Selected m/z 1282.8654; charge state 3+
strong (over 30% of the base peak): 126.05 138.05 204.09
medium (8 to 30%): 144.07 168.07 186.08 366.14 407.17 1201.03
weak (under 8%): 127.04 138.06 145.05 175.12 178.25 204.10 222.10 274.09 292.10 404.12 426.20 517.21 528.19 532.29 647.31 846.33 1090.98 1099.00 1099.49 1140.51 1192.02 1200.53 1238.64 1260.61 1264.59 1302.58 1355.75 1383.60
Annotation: {"HexNAc fragment oxonium": 138.05, "HexNAc fragment oxonium": 144.07, "HexNAc-2H2O oxonium": 168.07, "HexNAc-H2O oxonium": 186.08, "HexNAc oxonium": 204.09, "HexHexNAc oxonium": 366.14, "b(3)": 404.12, "b(4)": 517.21, "Hex2HexNAc oxonium": 528.19, "y(4)": 532.29, "y(5)": 647.31, "b(7)": 846.33, "Y0^2": 1099.00, "Y1^2": 1200.53}
Interpretation: DQC(cam)IVDDITYNVNDTFHK plus an N-glycan near 1648 Da; its composition is open, taking the precursor as the M+2 isotope peak
Confidence: probable, 90%

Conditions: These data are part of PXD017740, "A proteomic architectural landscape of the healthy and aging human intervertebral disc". Sampled organism(s): Homo sapiens. Experimental condition: material: intervertebral disc; extract: 4M guanidine hydrochloride extract, tryptic peptides; fraction: high pH reversed-phase fraction 2. The proteins were cleaved with trypsin. Measured on Orbitrap Fusion Lumos (HCD).